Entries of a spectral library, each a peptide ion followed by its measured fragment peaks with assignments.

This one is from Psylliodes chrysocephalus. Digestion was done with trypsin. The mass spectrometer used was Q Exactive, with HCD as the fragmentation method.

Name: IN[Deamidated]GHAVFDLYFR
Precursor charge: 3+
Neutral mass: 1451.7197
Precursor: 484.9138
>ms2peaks
102.056 , 15
110.072 , 24 "immonium H"
120.081 , 89 "immonium F"
129.103 , 18
130.050 , 10
130.065 , 26
136.076 , 82 "immonium Y"
147.112 , 16
148.060 , 39
175.119 , 33 "y_1"
185.165 , 17
199.181 , 13
201.123 , 19 "a_2"
204.134 , 10
213.086 , 24
228.134 , 10
229.118 , 13 "b_2"
263.103 , 18 "internal-FD"
266.123 , 10 "internal-GHA"
305.159 , 10 "y_2-17"
310.114 , 24 "internal-N[Deamidated]GH"
311.122 , 16
322.187 , 32 "y_2"
376.190 , 26
381.151 , 26 "internal-N[Deamidated]GHA"
427.684 , 100
447.223 , 14 "y_11^3+"
475.219 , 10
480.221 , 18
494.236 , 17 "b_5"
593.304 , 21 "b_6"
598.337 , 35 "y_4"
636.346 , 19
670.322 , 17 "y_11^2+"
713.360 , 27 "y_5"
740.386 , 10
855.393 , 13 "b_8"
860.430 , 28 "y_6"
959.491 , 12 "y_7"
1030.536 , 14 "y_8"
Posterior probability: 90%